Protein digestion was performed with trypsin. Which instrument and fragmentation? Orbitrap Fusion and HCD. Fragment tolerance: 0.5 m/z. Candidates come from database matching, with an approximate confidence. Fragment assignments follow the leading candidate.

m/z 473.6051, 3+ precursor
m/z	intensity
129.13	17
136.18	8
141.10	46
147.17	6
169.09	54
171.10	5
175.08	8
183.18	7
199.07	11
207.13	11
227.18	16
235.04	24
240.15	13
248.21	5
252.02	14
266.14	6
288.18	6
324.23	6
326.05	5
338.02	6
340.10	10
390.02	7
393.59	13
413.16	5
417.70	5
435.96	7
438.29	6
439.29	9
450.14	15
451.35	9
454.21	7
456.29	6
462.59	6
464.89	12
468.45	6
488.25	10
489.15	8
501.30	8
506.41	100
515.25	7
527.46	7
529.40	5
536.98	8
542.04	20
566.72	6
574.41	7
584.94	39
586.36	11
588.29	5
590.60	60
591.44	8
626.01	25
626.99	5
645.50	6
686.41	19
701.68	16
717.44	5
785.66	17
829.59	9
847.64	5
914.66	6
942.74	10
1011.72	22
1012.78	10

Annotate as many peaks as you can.
147.17,y1 +K
248.21,y2 +T
501.30,y5 +GPV
686.41,y7 +GK
393.59,y8++ +V
914.66,y9 +E
1011.72,y10 +P
506.41,y10++
542.04,y11++ +A
590.60,y12++ +P
626.01,y13++ +A
450.14,y14+++ +P
169.09,b2 +AP
240.15,b3 +A
488.25,b11++
536.98,b12++ +P
586.36,b13++ +V
129.13,y1-H2O
141.10,a2
1012.78,y10 isotope

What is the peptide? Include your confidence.
APAPAPEVGKGPVTK
Estimated confidence: 99%
Next best: none in contention

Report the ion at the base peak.
The peak at m/z 506.41 is y10++: the last 10 residues (PEVGKGPVTK), charge 2+.

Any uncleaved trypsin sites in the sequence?
Missed cleavages: 1; C-terminal to K10.

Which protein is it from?
SH3b domain-containing protein (KEC54_02025, A0A1P8QL16), residues 32 to 46.

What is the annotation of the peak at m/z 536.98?
m/z 536.98 is assigned as b12++, that is, the first 12 residues (APAPAPEVGKGP), charge 2+.